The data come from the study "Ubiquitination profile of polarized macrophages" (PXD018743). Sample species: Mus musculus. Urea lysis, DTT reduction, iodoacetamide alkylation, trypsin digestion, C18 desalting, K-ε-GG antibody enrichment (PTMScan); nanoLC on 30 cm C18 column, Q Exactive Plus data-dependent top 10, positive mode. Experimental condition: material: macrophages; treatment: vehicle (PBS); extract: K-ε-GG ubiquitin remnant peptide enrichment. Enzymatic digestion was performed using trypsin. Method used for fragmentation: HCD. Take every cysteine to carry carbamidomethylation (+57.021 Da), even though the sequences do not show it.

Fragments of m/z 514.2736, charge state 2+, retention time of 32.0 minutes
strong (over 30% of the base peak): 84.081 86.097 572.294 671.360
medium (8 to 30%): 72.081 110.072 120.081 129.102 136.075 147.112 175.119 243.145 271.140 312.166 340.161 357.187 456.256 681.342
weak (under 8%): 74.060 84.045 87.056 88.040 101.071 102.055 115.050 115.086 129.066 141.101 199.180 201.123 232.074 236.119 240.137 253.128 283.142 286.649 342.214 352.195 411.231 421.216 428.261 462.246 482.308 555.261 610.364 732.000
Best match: NK(+114.04)VPWNR - 80%
Neutral mass: 1026.533 Da
Labelled peaks:
ion	m/z
imm V	72.08
a(1)	87.06
y(1)	175.12
y(4)²⁺	286.65
b(2)-NH3	340.16
internal K(+114.04)V	342.21
b(2)	357.19
a(3)	428.26
b(3)	456.26
y(4)-NH3	555.26
y(4)	572.29
y(5)	671.36